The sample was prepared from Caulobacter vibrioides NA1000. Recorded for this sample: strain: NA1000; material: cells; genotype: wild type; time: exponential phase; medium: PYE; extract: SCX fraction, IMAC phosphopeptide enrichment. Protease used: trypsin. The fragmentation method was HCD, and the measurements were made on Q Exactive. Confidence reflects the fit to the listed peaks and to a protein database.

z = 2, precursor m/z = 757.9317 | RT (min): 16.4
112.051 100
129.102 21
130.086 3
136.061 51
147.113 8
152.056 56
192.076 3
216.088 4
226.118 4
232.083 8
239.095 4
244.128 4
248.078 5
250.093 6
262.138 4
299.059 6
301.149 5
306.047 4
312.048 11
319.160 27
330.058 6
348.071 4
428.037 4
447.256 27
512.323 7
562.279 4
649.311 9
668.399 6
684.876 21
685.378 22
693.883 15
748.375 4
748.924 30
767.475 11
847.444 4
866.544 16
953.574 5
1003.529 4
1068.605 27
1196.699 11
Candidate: RILEGVVVSDKGDK (confidence 0.99)
Formula: C65H115N19O22 | Intensity explained: 49% | Bond coverage: 9 of 13 | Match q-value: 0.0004 | Protein match: Small ribosomal subunit protein uS17 (rpsQ, B8H4E3) | Protein's organism: Caulobacter vibrioides | Residues the ladder does not order: R1-E4, G5-V6
Assignments: 129.102 y1-H2O+, 130.086 y1-NH3+, 147.113 y1+, 244.128 y2-H2O+, 262.138 y2+, 301.149 y3-H2O+, 319.160 y3+, 447.256 y4+, 512.323 b4+, 562.279 y5+, 649.311 y6+, 668.399 b6+, 684.876 b13++, 685.378 b13++ iso1, 748.375 y7+, 748.924 p-H2O++, 767.475 b7+, 847.444 y8+, 866.544 b8+, 953.574 b9+, 1003.529 y10+, 1068.605 b10+, 1196.699 b11+